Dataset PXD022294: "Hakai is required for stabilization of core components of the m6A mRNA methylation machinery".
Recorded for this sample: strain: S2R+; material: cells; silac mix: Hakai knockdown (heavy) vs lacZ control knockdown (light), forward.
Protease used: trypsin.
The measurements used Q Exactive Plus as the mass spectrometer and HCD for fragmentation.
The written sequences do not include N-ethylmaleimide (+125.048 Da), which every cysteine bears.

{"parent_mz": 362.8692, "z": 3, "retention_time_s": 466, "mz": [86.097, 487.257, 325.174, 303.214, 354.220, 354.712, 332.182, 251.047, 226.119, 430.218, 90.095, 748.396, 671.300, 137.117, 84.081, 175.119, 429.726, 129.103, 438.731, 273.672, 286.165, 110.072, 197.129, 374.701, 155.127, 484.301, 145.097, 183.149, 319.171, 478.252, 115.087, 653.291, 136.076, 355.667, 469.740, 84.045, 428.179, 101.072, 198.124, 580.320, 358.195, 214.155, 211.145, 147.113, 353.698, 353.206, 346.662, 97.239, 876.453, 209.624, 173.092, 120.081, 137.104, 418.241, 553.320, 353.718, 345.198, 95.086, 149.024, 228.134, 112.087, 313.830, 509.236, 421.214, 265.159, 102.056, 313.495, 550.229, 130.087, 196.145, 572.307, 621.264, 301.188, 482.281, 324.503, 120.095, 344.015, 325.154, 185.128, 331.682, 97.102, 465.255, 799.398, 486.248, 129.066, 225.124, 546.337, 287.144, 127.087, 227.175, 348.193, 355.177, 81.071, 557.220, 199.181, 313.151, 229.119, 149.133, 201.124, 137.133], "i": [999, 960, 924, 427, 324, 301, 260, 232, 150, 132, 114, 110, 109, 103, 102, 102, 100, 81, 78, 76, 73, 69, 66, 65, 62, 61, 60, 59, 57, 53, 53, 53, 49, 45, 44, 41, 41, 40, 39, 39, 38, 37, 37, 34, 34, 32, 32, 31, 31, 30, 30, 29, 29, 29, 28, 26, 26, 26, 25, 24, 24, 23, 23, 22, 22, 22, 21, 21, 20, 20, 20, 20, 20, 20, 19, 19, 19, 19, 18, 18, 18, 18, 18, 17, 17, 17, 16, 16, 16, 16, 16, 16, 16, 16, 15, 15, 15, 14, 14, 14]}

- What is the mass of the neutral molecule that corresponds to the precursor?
  Mass (neutral) 1085.586 Da, computed as (m/z − 1.00728) × 3.

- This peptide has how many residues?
  The peptide is 9 residues long.

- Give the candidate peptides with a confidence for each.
  LPQSDKDKR - 99%

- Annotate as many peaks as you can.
  y1 175.119 | y2 303.214 | y3 418.241 | y3²⁺ 209.624 | y4 546.337 | y4²⁺ 273.672 | y6 748.396 | y6²⁺ 374.701 | y7 876.453 | y7²⁺ 438.731 | y8²⁺ 487.257 | y8³⁺ 325.174 | b2 211.145 | y4-NH3²⁺ 265.159 | y7-H2O²⁺ 429.726 | y7-NH3²⁺ 430.218 | y8-H2O²⁺ 478.252 | a2 183.149 | int PQ-CO 198.124 | int PQ 226.119 | int PQS 313.151 | int PQSD 428.179 | int PQSDKD 671.300 | imm. Q-NH3 84.045 | imm. K-NH3 84.081 | imm. L/I 86.097 | imm. Q 101.072 | imm. R-NH3 112.087